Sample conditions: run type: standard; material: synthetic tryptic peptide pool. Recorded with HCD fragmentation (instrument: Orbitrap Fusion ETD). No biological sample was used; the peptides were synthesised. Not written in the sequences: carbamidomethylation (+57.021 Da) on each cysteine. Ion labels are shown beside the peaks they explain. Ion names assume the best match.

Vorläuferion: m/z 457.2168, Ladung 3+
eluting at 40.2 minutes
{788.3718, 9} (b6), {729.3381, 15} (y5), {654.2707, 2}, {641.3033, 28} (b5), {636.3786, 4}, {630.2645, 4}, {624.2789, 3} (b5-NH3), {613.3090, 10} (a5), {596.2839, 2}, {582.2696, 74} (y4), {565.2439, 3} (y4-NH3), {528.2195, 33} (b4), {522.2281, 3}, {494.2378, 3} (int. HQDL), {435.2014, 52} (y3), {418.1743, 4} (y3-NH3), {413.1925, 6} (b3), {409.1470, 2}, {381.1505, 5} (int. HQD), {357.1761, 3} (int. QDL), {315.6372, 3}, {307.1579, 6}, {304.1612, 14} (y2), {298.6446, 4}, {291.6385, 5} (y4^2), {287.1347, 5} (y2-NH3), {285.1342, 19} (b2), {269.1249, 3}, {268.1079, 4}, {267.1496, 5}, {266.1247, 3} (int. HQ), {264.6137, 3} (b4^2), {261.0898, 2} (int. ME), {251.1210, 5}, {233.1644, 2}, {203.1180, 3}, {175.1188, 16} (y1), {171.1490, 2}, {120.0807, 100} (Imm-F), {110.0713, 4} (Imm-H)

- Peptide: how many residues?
  A total of 10 residues.

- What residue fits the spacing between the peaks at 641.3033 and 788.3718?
  The peaks are 147.0685 apart, matching phenylalanine (F) with residue mass 147.0684.

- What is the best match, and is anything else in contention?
  FHQDLFFMER (prob. 99%)

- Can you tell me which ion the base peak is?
  Peak at m/z 120.0807, assigned Imm-F: the immonium ion of phenylalanine.

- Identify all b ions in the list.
  b2, b3, b4, b5 and b6.